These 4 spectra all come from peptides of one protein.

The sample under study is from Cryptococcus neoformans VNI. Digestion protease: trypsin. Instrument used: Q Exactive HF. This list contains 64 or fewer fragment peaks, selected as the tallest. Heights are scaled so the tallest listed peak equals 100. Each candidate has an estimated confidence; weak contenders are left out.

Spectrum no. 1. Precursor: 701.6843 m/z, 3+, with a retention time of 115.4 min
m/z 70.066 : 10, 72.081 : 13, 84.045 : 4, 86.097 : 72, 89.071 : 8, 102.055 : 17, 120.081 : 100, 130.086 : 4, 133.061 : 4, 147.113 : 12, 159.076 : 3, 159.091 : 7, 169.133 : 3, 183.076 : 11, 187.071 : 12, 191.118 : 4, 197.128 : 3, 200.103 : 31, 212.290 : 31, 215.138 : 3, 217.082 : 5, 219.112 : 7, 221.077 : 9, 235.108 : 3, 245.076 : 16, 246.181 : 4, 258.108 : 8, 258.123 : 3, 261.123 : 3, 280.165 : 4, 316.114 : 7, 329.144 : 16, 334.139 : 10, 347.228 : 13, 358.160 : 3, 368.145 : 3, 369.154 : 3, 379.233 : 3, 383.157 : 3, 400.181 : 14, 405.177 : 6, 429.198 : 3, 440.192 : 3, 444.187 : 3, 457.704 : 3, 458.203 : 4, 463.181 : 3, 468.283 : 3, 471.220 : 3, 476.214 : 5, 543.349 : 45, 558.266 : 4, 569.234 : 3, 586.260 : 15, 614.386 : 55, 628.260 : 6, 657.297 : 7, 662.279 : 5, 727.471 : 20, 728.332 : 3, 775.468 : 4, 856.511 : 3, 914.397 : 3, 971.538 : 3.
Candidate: AQEAWAADAFADEIAPVTVK - firm
Annotation: [(70.066, "immonium P"), (72.081, "immonium V"), (84.045, "immonium E-H2O"), (86.097, "immonium L/I"), (102.055, "immonium E"), (120.081, "immonium F"), (130.086, "y1-NH3+"), (147.113, "y1+"), (159.076, "int. AD-CO"), (159.091, "immonium W"), (169.133, "int. PV-CO"), (183.076, "b2-NH3+"), (187.071, "int. AD"), (191.118, "int. AF-CO"), (197.128, "int. PV"), (200.103, "b2+"), (215.138, "y4-NH3++"), (217.082, "int. DE-CO"), (219.112, "int. AF"), (245.076, "int. DE"), (246.181, "y2+"), (258.108, "int. QE"), (258.123, "int. AW"), (316.114, "int. ADE"), (329.144, "b3+"), (334.139, "int. DAF"), (347.228, "y3+"), (358.160, "int. DEI"), (383.157, "b4-NH3+"), (400.181, "b4+"), (405.177, "int. ADAF"), (429.198, "int. ADEI"), (444.187, "int. WAAD"), (458.203, "int. EAWA"), (463.181, "int. FADE"), (543.349, "y5+"), (558.266, "a5+"), (569.234, "b5-NH3+"), (586.260, "b5+"), (614.386, "y6+"), (657.297, "b6+"), (727.471, "y7+"), (728.332, "b7+"), (856.511, "y8+"), (914.397, "b9+"), (971.538, "y9+")]

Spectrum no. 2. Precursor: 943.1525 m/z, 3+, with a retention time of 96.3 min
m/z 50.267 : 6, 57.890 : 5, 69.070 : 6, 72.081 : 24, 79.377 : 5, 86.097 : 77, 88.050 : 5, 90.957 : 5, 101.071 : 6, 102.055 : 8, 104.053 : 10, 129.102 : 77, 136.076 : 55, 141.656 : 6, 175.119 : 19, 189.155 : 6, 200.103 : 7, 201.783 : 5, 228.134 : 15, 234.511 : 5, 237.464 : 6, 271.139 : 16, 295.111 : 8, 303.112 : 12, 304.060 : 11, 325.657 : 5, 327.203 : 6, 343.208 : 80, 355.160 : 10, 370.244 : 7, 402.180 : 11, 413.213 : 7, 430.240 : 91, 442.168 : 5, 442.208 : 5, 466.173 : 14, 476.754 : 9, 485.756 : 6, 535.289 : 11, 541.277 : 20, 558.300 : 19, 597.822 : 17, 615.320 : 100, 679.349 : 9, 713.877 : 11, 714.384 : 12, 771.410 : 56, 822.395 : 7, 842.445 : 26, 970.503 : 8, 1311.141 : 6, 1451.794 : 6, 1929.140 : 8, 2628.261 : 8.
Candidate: AGIKPEQVEELYMGNVVQAGVGQSPAR - firm
Annotation: [(72.081, "immonium V"), (86.097, "immonium L/I"), (101.071, "a2+"), (102.055, "immonium E"), (104.053, "immonium M"), (136.076, "immonium Y"), (175.119, "y1+"), (200.103, "int. QA"), (228.134, "int. QV"), (271.139, "y5-NH3++"), (295.111, "int. YM"), (303.112, "int. MGN"), (327.203, "int. VVQ"), (343.208, "y3+"), (355.160, "int. PEQ"), (370.244, "b4+"), (402.180, "int. MGNV"), (413.213, "y4-NH3+"), (430.240, "y4+"), (466.173, "int. YMGN"), (476.754, "b9++"), (485.756, "y10++"), (535.289, "y11++"), (541.277, "b10++"), (558.300, "y5+"), (597.822, "b11++"), (615.320, "y6+"), (679.349, "b12++"), (714.384, "y7+"), (771.410, "y8+"), (842.445, "y9+"), (970.503, "y10+")]

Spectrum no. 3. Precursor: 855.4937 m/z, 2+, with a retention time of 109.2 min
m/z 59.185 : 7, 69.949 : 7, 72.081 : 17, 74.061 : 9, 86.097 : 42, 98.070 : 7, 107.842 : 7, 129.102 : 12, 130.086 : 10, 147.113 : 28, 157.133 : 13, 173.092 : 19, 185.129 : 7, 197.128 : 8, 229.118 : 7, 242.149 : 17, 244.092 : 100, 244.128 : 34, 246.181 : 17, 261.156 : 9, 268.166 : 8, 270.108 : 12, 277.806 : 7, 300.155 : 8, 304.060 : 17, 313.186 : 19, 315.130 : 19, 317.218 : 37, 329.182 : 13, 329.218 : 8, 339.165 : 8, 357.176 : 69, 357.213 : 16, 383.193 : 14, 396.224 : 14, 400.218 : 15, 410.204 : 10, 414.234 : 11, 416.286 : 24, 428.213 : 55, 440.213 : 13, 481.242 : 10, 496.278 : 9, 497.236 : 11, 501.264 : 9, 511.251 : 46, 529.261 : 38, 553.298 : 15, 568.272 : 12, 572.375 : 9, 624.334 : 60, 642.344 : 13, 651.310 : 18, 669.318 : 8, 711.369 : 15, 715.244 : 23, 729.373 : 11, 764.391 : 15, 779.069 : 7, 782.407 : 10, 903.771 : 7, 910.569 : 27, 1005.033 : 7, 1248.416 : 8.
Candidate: DGALATLSAPQLGVVAVK - firm
Annotation: [(72.081, "immonium V"), (74.061, "immonium T"), (86.097, "immonium L/I"), (129.102, "y1-H2O+"), (130.086, "y1-NH3+"), (147.113, "y1+"), (157.133, "int. AL-CO"), (173.092, "int. AT"), (185.129, "int. AL"), (242.149, "int. QL"), (244.092, "b3+"), (246.181, "y2+"), (313.186, "int. GALA"), (317.218, "y3+"), (329.182, "a4+"), (339.165, "b4-H2O+"), (357.176, "b4+"), (357.213, "int. ALAT"), (396.224, "int. PQLG"), (400.218, "a5+"), (410.204, "b5-H2O+"), (416.286, "y4+"), (428.213, "b5+"), (501.264, "a6+"), (511.251, "b6-H2O+"), (529.261, "b6+"), (572.375, "y6+"), (624.334, "b7-H2O+"), (642.344, "b7+"), (711.369, "b8-H2O+"), (729.373, "b8+"), (782.407, "b9-H2O+"), (910.569, "y9+")]

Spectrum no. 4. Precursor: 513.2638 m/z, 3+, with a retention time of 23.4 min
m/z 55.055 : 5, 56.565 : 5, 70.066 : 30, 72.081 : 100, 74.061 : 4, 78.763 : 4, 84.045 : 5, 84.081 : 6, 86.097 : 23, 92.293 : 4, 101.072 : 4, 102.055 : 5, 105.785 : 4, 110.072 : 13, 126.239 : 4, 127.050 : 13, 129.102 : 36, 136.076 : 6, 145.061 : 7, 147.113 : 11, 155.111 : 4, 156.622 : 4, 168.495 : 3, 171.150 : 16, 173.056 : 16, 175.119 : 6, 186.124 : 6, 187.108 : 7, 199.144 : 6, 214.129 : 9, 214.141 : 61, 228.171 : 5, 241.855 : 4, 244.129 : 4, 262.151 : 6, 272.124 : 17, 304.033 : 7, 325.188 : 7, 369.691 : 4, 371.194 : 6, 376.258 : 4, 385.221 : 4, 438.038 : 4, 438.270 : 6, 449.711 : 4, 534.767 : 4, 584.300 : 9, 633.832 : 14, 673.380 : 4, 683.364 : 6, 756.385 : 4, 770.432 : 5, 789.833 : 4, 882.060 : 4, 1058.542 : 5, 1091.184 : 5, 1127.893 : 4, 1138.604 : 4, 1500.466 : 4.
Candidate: GDVVVKEDEEYKK - firm
Annotation: [(72.081, "immonium V"), (74.061, "y1++"), (84.045, "immonium E-H2O"), (84.081, "immonium K-NH3"), (102.055, "immonium E"), (129.102, "y1-H2O+"), (136.076, "immonium Y"), (145.061, "a2+"), (147.113, "y1+"), (173.056, "b2+"), (244.129, "a3+"), (272.124, "b3+"), (371.194, "b4+"), (438.270, "y3+"), (534.767, "y8++"), (584.300, "y9++"), (633.832, "y10++"), (683.364, "y11++")]

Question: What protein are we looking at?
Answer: acetyl-CoA C-acetyltransferase (CNAG_02918, J9VME3).

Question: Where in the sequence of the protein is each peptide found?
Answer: DGALATLSAPQLGVVAVK (36-53), AGIKPEQVEELYMGNVVQAGVGQSPAR (59-85), AQEAWAADAFADEIAPVTVK (202-221), GDVVVKEDEEYKK (225-237).

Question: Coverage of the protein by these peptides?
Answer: 78 of its 406 residues (19%).